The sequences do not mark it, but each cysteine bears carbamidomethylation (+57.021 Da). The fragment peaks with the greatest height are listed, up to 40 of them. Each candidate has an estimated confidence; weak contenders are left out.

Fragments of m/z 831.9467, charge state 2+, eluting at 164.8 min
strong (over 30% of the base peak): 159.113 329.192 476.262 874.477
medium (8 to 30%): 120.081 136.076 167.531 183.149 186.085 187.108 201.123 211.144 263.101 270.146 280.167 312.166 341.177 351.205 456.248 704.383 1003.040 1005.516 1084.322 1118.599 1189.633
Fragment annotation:
imm(F)	120.081
a2	159.113
b2	187.108
internal SL	201.123
internal DF	263.101
y3-NH3	312.166
y3	329.192
b5-H2O	456.248
y4	476.262
y8	874.477
y9	1005.516
y10	1118.599
y11	1189.633
Putative peptide: SVSSLAIMGLIDFPGR
Confidence in the match: very high, 99%
Mods: none
Error: -1.3 ppm
Share of listed intensity explained: 68%
Backbone bonds with an ion: 7 of 15
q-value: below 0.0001
Protein: ABC-type dipeptide transporter (dppD, B4EZ84)
Residues: 47-62
Measured neutral mass: 1661.879 Da
Order not fixed by the main ion series: S1-V2, S3-L5, G9-D12, P14-R16

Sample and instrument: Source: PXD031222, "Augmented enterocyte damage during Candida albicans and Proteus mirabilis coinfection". Species listed for the study: Candida albicans and Proteus mirabilis HI4320. Pellets were bead-beaten in SDS lysis buffer; supernatants were concentrated on C4 SPE. Proteins were reduced, alkylated, acetone-precipitated and digested with trypsin/LysC. Nano-LC on a 50 cm C18 column, positive ESI, Q Exactive HF data-dependent Top15 HCD, label-free. Experimental condition: strain: HI4320; medium: KBM cell culture medium; treatment: none (unconditioned medium); time: 5 h. Protease for the digest: trypsin. Acquisition was done on Q Exactive HF.